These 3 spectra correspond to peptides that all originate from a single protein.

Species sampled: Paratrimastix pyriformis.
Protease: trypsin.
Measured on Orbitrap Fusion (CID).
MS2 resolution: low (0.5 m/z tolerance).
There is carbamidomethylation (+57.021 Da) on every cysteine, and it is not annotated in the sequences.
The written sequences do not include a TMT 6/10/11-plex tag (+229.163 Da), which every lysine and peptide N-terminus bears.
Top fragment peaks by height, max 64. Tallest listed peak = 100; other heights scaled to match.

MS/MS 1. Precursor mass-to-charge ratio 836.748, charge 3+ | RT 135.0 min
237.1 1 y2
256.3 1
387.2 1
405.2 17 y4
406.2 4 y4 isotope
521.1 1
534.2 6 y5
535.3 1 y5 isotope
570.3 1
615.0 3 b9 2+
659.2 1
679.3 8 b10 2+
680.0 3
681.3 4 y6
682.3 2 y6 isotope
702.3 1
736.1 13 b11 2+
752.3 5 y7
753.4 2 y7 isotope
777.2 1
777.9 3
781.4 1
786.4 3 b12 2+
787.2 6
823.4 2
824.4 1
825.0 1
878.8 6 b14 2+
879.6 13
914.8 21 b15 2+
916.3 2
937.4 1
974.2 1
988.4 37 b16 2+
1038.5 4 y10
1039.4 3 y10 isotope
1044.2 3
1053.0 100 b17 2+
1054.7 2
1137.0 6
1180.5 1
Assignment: AYHEQLSVAEITNAAFEPASM (99%)

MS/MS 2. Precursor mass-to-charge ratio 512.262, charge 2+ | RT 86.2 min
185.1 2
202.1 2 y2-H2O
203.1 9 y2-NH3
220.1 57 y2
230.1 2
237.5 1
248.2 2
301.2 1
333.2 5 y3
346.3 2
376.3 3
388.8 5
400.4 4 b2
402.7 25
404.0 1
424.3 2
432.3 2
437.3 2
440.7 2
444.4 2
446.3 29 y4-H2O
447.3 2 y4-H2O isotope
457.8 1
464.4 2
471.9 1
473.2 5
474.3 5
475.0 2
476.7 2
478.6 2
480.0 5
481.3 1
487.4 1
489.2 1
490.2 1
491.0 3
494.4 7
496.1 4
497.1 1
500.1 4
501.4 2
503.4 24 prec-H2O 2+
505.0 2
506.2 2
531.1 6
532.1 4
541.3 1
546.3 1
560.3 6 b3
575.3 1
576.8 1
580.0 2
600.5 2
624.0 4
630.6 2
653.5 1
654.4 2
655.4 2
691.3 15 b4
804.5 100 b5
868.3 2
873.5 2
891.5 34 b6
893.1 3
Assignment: AVCMISN (99%)

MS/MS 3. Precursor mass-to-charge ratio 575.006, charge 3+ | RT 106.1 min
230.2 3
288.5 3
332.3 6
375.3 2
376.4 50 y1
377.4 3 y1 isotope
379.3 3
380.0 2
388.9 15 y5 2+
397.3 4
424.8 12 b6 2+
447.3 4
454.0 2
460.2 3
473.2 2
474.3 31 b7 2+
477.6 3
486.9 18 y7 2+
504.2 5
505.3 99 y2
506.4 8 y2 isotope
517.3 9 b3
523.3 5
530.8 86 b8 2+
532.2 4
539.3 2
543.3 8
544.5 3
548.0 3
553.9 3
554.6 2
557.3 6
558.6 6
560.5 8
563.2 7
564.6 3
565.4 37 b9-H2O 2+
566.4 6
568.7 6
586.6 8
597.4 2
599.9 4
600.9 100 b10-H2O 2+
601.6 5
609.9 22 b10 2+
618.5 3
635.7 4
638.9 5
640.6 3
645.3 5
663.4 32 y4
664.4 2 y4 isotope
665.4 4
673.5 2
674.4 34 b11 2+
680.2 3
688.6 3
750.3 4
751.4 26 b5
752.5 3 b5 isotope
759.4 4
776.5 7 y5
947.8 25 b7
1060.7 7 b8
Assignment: LSSYAPVISAEK (99%)

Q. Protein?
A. Tubulin alpha chain (PAPYR_3322, A0ABQ8UMB2).

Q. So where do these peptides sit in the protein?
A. LSSYAPVISAEK (269-280), AYHEQLSVAEITNAAFEPASM (281-301), AVCMISN (374-380).

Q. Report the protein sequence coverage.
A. In residues: 40 of 458, or 9%.